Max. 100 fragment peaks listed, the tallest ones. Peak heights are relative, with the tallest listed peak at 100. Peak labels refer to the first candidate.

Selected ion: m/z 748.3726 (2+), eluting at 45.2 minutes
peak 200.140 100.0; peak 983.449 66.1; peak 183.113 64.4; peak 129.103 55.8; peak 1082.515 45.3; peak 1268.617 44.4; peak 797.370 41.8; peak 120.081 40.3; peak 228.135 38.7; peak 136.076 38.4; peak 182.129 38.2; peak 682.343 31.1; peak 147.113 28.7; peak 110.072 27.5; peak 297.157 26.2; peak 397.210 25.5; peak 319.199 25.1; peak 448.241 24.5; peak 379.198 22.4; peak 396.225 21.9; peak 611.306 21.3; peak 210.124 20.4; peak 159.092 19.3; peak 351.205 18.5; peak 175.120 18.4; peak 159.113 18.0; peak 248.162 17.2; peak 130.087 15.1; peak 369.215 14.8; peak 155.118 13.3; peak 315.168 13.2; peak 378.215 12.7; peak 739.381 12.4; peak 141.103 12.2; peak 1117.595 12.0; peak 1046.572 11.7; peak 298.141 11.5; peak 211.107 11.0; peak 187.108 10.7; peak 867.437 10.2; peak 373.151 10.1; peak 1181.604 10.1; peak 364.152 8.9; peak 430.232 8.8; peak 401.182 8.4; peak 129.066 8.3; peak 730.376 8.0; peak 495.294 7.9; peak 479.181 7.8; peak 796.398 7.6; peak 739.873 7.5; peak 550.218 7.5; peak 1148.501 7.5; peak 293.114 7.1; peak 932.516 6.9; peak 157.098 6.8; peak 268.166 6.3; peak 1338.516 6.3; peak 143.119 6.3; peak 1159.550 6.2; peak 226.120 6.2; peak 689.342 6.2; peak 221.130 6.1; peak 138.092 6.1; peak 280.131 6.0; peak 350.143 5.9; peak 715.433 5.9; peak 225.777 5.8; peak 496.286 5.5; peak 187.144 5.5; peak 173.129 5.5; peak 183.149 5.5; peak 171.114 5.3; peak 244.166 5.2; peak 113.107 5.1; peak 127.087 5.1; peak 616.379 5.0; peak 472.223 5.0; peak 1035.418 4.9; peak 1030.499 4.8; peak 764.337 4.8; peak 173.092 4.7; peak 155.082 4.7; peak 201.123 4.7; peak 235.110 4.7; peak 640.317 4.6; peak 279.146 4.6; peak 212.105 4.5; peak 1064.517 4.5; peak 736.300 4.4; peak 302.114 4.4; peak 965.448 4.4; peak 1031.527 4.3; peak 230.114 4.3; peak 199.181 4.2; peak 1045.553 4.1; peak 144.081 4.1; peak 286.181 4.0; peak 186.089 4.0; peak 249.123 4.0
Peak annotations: 147.113 = y1, 248.162 = y2, 319.199 = y3, 448.241 = y4, 611.306 = y5, 682.343 = y6, 797.370 = y7, 983.449 = y8, 1082.515 = y9, 1268.617 = y11, 228.135 = b2, 315.168 = b3, 129.103 = y1-H2O, 130.087 = y1-NH3, 430.232 = y4-H2O, 965.448 = y8-H2O, 1064.517 = y9-H2O, 210.124 = b2-H2O, 211.107 = b2-NH3, 297.157 = b3-H2O, 298.141 = b3-NH3, 396.225 = b4-H2O, 397.210 = b4-NH3, 495.294 = b5-H2O, 796.398 = b7-H2O, 867.437 = b8-H2O, 1030.499 = b9-H2O, 1159.550 = b10-H2O, 200.140 = a2, 155.082 = internal AT-H2O, 159.113 = internal VS-CO, 173.092 = internal AT, 187.108 = internal VS, 235.110 = internal AY, 293.114 = internal YE, 302.114 = internal WD, 364.152 = internal AYE, 373.151 = internal WDA, 401.182 = internal VWD, 472.223 = internal VWDA, 479.181 = internal DAYE, 136.076 = immonium Y, 159.092 = immonium W
Peptide call: QVSVVWDAYEATK
Confidence: 0.99
PTMs: none
Molecular formula: C68H102N16O22
Calculated monoisotopic mass: 1494.7355 Da
Error: -3.2 ppm
Matched intensity: 61%
Bonds covered: 11 of 12
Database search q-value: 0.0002
Neutral mass: 1494.731 Da
Residues the ladder does not order: Q1-V2

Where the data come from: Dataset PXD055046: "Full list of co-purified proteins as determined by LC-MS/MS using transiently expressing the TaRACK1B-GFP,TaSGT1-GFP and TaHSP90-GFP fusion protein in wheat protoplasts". Organism(s): Triticum aestivum. Proteins were subjected to digestion with trypsin. Fragmentation by HCD.